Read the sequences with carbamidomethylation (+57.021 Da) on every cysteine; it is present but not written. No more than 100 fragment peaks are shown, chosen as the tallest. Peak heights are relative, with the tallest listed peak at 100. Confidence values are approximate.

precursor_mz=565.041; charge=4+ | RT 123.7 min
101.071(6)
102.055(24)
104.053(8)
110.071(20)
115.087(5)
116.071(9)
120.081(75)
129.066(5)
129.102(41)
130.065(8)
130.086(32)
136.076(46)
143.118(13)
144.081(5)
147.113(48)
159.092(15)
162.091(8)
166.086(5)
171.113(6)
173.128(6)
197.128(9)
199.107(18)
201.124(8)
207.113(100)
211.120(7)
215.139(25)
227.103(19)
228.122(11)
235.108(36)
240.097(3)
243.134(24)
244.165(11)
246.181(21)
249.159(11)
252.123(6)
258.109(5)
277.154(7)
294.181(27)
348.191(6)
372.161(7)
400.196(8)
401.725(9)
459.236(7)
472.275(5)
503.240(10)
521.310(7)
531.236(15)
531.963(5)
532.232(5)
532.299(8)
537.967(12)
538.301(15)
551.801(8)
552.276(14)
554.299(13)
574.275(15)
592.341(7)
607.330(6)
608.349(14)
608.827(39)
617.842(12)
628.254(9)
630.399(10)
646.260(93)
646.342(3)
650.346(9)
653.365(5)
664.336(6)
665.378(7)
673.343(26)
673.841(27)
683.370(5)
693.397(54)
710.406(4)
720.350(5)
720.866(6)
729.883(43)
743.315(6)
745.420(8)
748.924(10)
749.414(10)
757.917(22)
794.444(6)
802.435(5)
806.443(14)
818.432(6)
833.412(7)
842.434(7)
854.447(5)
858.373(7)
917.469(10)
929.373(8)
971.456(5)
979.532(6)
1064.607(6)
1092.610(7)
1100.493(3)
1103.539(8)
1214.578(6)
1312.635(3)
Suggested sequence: ARDGMDPEGLLRQPEAGGIFK 99%
Modifications: none
Elemental formula: C97H157N29O31S
Monoisotopic mass: 2256.1321 Da
Backbone bonds with an ion: 13 of 20
Organism: Homo sapiens
Neutral mass: 2256.135 Da
Order not shown by the fragments: A1-G4, R12-Q13, P14-E15, G17-I19
Peak labels:
147.11 y1
294.18 y2
521.31 y5
592.34 y6
818.43 y8
551.80 y10(2+)
608.35 y11(2+)
693.40 y13(2+)
757.92 y14(2+)
806.44 y15(2+)
537.97 y15(3+)
400.20 b4
531.24 b5
646.26 b6
743.32 b7
372.16 b7(2+)
929.37 b9
720.35 b13(2+)
833.41 b15(2+)
129.10 y1-18
130.09 y1-17
277.15 y2-17
748.92 y14-18(2+)
749.41 y14-17(2+)
211.12 b2-17
628.25 b6-18
503.24 a5
240.10 internal EAG-18
258.11 internal EAG
101.07 imm. Q
102.06 imm. E
104.05 imm. M
120.08 imm. F
538.30 y15(3+) iso1

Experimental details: Biological source: Homo sapiens. The sample: method: Q Exactive, LC-MS/MS. These are HCD spectra.